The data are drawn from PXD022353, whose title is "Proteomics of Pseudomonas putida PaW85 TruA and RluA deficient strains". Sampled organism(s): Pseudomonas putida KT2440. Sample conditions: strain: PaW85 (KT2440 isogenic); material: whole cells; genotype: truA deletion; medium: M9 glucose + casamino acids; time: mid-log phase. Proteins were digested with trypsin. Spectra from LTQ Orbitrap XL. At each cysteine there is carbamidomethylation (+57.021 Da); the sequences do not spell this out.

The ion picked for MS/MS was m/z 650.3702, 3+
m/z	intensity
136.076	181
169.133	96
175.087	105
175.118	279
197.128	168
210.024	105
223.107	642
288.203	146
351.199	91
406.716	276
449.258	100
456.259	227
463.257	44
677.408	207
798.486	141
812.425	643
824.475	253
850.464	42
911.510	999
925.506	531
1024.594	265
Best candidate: LGIRDEQLLSFNLFKR, probability 90%
Modified residues: none | Precursor error: -0.3 ppm | Intensity explained: 67% | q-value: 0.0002 | From protein: FAD-dependent protein C-terminal domain-containing protein (PP_1134, Q88NS1) | Observed mass: 1948.089 Da
Peak annotations: 175.118 (y_1), 406.716 (b_7(2+)), 456.259 (y_7(2+)), 463.257 (b_8(2+)), 677.408 (y_5), 812.425 (b_7), 824.475 (y_6), 911.510 (y_7), 925.506 (b_8), 1024.594 (y_8)